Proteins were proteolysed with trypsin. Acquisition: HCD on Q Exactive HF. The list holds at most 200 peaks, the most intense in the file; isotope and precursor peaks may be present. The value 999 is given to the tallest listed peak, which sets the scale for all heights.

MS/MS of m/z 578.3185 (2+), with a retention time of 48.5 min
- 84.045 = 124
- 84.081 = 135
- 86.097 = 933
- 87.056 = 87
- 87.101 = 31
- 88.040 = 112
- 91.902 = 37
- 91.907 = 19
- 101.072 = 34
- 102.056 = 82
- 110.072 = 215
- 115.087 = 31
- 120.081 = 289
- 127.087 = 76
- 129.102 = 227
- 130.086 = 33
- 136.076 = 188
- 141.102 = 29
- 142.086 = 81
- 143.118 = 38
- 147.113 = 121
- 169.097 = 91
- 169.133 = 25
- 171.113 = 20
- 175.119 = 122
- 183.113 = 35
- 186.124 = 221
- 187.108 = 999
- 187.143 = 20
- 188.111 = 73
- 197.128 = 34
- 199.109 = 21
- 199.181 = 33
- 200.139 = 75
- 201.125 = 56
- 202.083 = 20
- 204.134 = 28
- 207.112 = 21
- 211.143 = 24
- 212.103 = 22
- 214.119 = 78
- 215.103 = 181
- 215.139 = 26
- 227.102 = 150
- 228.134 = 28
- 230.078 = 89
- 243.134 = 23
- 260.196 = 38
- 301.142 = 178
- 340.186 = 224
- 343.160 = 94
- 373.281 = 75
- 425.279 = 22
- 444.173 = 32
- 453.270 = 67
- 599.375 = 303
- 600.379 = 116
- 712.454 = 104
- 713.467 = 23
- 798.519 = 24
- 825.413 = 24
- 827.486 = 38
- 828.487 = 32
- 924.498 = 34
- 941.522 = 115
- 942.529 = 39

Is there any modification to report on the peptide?
No, none to report.

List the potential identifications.
DVNDLPELLK, 99%

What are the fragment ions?
* 147.113 = y1 +K
* 260.196 = y2 +L
* 373.281 = y3 +L
* 599.375 = y5 +PE
* 712.454 = y6 +L
* 827.486 = y7 +D
* 941.522 = y8 +N
* 215.103 = b2 +DV
* 444.173 = b4 +ND
* 129.102 = y1-H2O
* 130.086 = y1-NH3
* 924.498 = y8-NH3
* 88.040 = a1
* 187.108 = a2
* 186.124 = int(VN-CO)
* 199.109 = int(PE-CO)
* 202.083 = int(ND-CO)
* 211.143 = int(LP)
* 214.119 = int(VN)
* 215.139 = int(EL-CO)
* 227.102 = int(PE)
* 230.078 = int(ND)
* 243.134 = int(EL)
* 340.186 = int(LPE)
* 343.160 = int(NDL)
* 453.270 = int(LPEL)
* 84.045 = E-H2O immonium
* 84.081 = K-NH3 immonium
* 86.097 = L/I immonium
* 87.056 = N immonium
* 102.056 = E immonium
* 87.101 = L/I immonium isotope
* 188.111 = a2 isotope
* 600.379 = y5 isotope
* 828.487 = y7 isotope
* 942.529 = y8 isotope

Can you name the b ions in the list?
b2 and b4.

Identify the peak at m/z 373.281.
The ion observed at m/z 373.281 is y3. It represents the last 3 residues (LLK), charge 1+.

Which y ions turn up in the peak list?
y1, y2, y3, y5, y6, y7 and y8.